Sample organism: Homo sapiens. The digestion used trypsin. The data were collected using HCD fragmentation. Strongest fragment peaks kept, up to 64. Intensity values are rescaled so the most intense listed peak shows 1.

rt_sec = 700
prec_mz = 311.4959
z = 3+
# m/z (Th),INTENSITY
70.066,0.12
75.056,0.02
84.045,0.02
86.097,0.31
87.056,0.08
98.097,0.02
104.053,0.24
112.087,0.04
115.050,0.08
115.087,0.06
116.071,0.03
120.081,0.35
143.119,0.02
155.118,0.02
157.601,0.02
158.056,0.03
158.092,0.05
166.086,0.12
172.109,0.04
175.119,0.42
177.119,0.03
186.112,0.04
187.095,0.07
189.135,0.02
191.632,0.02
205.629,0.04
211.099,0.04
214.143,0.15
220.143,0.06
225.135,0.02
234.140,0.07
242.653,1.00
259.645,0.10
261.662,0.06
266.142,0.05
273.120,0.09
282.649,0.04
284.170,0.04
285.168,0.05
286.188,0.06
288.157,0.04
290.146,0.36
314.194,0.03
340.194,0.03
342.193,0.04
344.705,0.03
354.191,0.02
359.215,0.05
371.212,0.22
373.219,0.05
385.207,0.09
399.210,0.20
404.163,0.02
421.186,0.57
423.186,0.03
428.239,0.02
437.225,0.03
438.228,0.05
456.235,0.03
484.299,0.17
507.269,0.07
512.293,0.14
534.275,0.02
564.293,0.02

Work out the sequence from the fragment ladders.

Precursor m/z 311.4959, charge 3+, neutral mass 931.466 Da.

y ladder, read from the C-terminal end, beginning with water plus a proton (19.018):
y1 175.119: +156.101 = R
y2 290.146: +115.027 = D
y3 421.186: +131.040 = M
y4 534.275: +113.089 = L/I
The gap from the last y ion to the whole peptide (MH+) is 398.20, which corresponds to an unresolved gap

b ions read from the N-terminal end; the starting point is a proton (1.007):
b(n) 115.050: +114.043 = perhaps N, or G + G
b(n) 285.168: +170.118 = a mass that would fit A + V, or G + L/I
b(n) 342.193: +57.025 = G
b(n) 399.210: +57.017 = G
b(n) 512.293: +113.083 = L/I
Spacing between the final b ion and MH+ minus water: 402.17 = an unresolved gap

Sequence with mass gaps: [gap 114.043][gap 170.118]GGLMDR. Mass does not tell L from I, so L stands for either.

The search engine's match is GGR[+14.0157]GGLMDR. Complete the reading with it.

114.043: GG, 114.043 by calculation
170.118: R[+14.0157], 170.117 by calculation
Calculated mass 931.466 Da; observed 931.466 Da.

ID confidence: 99%
Annotated peaks:
- 86.097: L/I immonium
- 87.056: a2
- 104.053: M immonium
- 112.087: R-NH3 immonium
- 115.050: b2
- 158.092: y1-NH3
- 175.119: y1
- 211.099: y3^2
- 273.120: y2-NH3
- 285.168: b3
- 290.146: y2
- 314.194: a4
- 342.193: b4
- 371.212: a5
- 399.210: b5
- 404.163: y3-NH3
- 421.186: y3
- 438.228: y8^2
- 484.299: a6
- 512.293: b6
- 534.275: y4